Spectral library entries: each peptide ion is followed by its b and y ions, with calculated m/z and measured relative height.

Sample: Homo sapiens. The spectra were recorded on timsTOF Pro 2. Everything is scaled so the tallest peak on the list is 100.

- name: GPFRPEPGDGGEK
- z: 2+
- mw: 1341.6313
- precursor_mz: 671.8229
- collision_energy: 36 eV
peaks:
390.198 [69] = y4
458.251 [100] = b4
562.247 [45] = y6
684.346 [35] = b6
885.395 [39] = y9
953.448 [50] = b9
//

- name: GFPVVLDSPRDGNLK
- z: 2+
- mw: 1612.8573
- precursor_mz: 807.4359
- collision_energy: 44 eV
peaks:
302.150 [72] = b3
401.218 [34] = b4
500.287 [45] = b5
546.288 [38] = y5
613.371 [60] = b6
728.398 [37] = b7
886.474 [43] = y8
1001.501 [35] = y9
1114.585 [100] = y10
1213.654 [27] = y11
1312.722 [35] = y12
//

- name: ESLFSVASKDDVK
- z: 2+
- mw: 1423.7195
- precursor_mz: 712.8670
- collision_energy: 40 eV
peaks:
217.082 [70] = b2
330.166 [33] = b3
476.235 [73] = y4
477.234 [12] = b4
604.330 [100] = y5
691.362 [75] = y6
762.399 [90] = y7
861.468 [97] = y8
948.500 [93] = y9
949.499 [55] = b9
1064.526 [77] = b10
1095.568 [70] = y10
1179.553 [12] = b11
1208.652 [76] = y11
1278.621 [34] = b12
1295.684 [32] = y12
//

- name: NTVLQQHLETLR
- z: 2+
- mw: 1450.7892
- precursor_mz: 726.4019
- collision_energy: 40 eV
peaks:
315.166 [29] = b3
389.251 [69] = y3
428.250 [49] = b4
518.293 [69] = y4
556.309 [49] = b5
631.377 [35] = y5
684.367 [33] = b6
768.436 [100] = y6
821.426 [36] = b7
896.495 [53] = y7
934.510 [35] = b8
1024.553 [56] = y8
1137.637 [71] = y9
1236.706 [37] = y10
//

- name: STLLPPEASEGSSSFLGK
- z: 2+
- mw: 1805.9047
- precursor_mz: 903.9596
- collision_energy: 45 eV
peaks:
302.171 [100] = b3
415.255 [60] = b4
512.308 [58] = b5
725.383 [55] = y7
809.440 [65] = b8
998.479 [13] = y10
1025.515 [59] = b10
1295.611 [29] = y13
1392.664 [28] = y14
//

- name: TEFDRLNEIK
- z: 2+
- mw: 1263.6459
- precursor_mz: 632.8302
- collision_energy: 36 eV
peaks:
260.197 [76] = y2
493.193 [28] = b4
503.282 [16] = y4
616.366 [59] = y5
649.294 [37] = b5
762.378 [25] = b6
772.468 [31] = y6
876.421 [61] = b7
887.495 [41] = y7
1005.464 [100] = b8
1034.563 [34] = y8
1118.548 [73] = b9
1163.605 [41] = y9
//

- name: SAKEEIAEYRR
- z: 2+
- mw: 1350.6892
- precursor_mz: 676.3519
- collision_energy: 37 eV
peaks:
416.214 [82] = b4
545.257 [63] = b5
694.363 [72] = y5
807.447 [45] = y6
936.490 [74] = y7
1177.585 [96] = b10
1193.627 [100] = y9
//

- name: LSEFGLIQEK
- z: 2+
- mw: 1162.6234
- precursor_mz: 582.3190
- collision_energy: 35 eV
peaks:
276.155 [29] = y2
330.166 [61] = b3
404.214 [100] = y3
517.298 [43] = y4
534.256 [30] = b5
630.382 [14] = y5
687.404 [90] = y6
834.472 [84] = y7
963.515 [71] = y8
1050.547 [49] = y9
//

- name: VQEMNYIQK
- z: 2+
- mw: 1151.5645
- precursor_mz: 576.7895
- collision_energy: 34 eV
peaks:
228.134 [67] = b2
357.177 [64] = b3
388.255 [55] = y3
551.319 [65] = y4
665.362 [100] = y5
796.402 [87] = y6
878.408 [71] = b7
925.445 [66] = y7
1053.503 [54] = y8
//

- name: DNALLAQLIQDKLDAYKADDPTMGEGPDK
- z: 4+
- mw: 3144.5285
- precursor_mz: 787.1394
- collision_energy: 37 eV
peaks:
230.077 [34] = b2
301.114 [100] = b3
359.193 [15] = y3
414.198 [45] = b4
466.213 [76] = y9++
527.282 [45] = b5
545.257 [22] = y5
598.320 [18] = b6
602.278 [30] = y6
680.806 [28] = y13++
726.378 [24] = b7
733.319 [35] = y7
762.338 [32] = y14++
839.462 [23] = b8
855.370 [17] = y16++
911.912 [33] = y17++
931.419 [25] = y9
975.959 [33] = y18++
1046.446 [29] = y10
1097.502 [22] = y20++
1108.066 [35] = b20++
1154.044 [15] = y21++
1161.473 [11] = y11
1210.586 [34] = y22++
1232.510 [16] = y12
1523.668 [27] = y14
//